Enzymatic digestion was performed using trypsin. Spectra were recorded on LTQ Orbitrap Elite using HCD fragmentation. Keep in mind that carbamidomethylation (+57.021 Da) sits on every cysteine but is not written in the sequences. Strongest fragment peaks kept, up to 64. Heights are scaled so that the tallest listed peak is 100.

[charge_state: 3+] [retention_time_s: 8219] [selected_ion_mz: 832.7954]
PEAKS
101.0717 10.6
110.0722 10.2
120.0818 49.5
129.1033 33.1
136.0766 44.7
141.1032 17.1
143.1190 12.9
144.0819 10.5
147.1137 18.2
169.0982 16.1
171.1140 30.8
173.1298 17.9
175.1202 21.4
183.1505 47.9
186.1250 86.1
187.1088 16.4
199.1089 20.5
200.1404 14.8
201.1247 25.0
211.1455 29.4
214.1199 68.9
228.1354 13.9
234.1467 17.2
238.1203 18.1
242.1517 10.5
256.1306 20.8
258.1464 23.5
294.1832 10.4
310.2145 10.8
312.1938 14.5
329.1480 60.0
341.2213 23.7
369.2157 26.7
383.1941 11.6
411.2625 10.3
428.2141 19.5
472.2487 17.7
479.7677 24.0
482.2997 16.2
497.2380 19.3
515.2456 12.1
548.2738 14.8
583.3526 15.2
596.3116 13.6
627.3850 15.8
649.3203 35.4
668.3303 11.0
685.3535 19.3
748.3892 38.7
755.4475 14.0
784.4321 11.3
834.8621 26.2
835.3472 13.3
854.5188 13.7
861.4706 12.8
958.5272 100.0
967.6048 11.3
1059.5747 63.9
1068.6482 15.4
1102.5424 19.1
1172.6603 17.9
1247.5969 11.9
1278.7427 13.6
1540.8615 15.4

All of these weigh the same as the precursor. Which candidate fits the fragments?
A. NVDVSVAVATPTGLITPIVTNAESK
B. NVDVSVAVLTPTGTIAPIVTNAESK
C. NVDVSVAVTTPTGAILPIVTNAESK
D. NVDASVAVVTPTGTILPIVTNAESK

A, namely NVDVSVAVATPTGLITPIVTNAESK. Match counts for b and y ions: 17 for A, 14 for B, 14 for C and 11 for D.

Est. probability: 99%
Ions assigned:
129.1033,y1-18
143.1190,int VA-28
147.1137,y1
169.0982,int VS-18
171.1140,int VA
173.1298,int VT-28
183.1505,int PI-28
186.1250,a2
187.1088,int VS
199.1089,int TP
201.1247,int VT
211.1455,int PI
214.1199,b2
234.1467,y2
238.1203,int PTG-18
242.1517,int AVA
256.1306,int PTG
258.1464,int SVA
294.1832,int ITP-18
310.2145,int PIV
312.1938,int ITP
329.1480,b3
341.2213,int VAVA
369.2157,int VATP
411.2625,int TPIV
428.2141,b4
479.7677,y9^2+
482.2997,int PTGLI
497.2380,b5-18
515.2456,b5
548.2738,y5
583.3526,int PTGLIT
596.3116,b6-18
649.3203,y6
668.3303,b7-17
685.3535,b7
748.3892,y7
784.4321,b8
861.4706,y8
958.5272,y9
1059.5747,y10
1172.6603,y11
1540.8615,y15